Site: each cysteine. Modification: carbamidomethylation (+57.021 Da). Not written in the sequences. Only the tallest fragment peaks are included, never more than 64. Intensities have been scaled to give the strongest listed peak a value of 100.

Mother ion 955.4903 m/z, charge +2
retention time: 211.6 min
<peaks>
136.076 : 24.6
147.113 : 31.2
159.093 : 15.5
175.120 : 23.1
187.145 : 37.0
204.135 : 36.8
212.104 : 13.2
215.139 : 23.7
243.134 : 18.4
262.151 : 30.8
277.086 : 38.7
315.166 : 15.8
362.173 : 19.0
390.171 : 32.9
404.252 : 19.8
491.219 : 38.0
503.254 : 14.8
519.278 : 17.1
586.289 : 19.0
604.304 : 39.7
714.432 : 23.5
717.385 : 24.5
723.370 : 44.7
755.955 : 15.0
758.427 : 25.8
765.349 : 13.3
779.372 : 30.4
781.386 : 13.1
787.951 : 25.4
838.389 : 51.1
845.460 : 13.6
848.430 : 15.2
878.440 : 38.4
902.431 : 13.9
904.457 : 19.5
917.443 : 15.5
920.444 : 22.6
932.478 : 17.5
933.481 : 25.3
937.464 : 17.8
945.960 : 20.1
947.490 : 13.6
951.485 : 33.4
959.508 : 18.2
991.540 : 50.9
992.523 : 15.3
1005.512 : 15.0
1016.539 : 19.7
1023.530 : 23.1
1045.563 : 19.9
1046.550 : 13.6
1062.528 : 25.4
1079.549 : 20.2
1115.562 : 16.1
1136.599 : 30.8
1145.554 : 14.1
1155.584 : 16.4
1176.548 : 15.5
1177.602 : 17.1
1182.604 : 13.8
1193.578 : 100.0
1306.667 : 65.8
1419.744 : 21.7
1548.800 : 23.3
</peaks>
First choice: TLM(ox)ELLNQLDGFDSLGK
P(correct): 0.99
PTMs: oxidation on M3 | Elemental formula: C83H136N20O29S | Calculated monoisotopic mass: 1908.9503 Da | Precursor mass error: +8.3 ppm | Share of listed intensity explained: 53% | Cleavages seen: 13 of 16 | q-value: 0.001 | Protein: Probable 26S proteasome regulatory subunit 10B (rpt-4, O17071) | Protein's organism: Caenorhabditis elegans | Order not shown by the fragments: T1-L2, G11-F12, S14-L15
Peaks accounted for: y1 147.113, a2 187.145, y2 204.135, b2 215.139, internal EL 243.134, internal M(ox)E 277.086, b3 362.173, internal LM(ox)E 390.171, y4 404.252, b4 491.219, internal LM(ox)EL 503.254, y5 519.278, b5-H2O 586.289, b5 604.304, b6 717.385, y7 723.370, y8 838.389, y15 2+ 848.430, y9-H2O 933.481, y9 951.485, y10-NH3 1062.528, y10 1079.549, y11-NH3 1176.548, y11 1193.578, y12 1306.667, y13 1419.744, y14 1548.800

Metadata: Organism(s): Caenorhabditis elegans. The sample: fraction: gel slice 7. Protein digestion was performed with trypsin. MS instrument: Q Exactive | fragmentation: HCD.